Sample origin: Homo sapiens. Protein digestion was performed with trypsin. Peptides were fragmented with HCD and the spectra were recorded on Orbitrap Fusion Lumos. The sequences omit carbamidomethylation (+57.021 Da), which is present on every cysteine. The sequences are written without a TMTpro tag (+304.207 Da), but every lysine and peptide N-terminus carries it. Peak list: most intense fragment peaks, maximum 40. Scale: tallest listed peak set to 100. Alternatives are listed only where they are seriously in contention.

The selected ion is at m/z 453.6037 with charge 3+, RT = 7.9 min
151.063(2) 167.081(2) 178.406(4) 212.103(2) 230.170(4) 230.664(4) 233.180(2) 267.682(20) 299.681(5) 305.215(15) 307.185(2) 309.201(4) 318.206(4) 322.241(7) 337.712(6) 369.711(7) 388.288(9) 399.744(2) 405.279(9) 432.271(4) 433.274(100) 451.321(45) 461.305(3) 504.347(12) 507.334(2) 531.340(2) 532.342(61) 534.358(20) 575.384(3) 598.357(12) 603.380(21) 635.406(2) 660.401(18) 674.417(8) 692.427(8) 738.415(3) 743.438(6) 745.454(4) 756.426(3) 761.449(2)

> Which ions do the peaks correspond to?
451.32 is y1+ | 598.36 is y2+ | 299.68 is y2++ | 756.43 is y4+ | 433.27 is b1+ | 532.34 is b2+ | 603.38 is b3+ | 660.40 is b4+ | 761.45 is b5+ | 534.36 is y2-CH4SO+ | 267.68 is y2-CH4SO++ | 635.41 is y3-CH4SO+ | 692.43 is y4-CH4SO+ | 738.42 is y4-H2O+ | 369.71 is y4-H2O++ | 743.44 is b5-H2O+ | 405.28 is a1+ | 504.35 is a2+ | 575.38 is a3+ | 432.27 is precursor-CH4SO+++ | 305.22 is intact tag

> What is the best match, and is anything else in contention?
QVAGTM[Oxidation]K
Estimated confidence: 99%
Other contenders: n/a

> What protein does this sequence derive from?
ATP synthase F(1) complex subunit alpha, mitochondrial (ATP5F1A, P25705), residues 428 to 434.

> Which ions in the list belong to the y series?
y1, y2 and y4.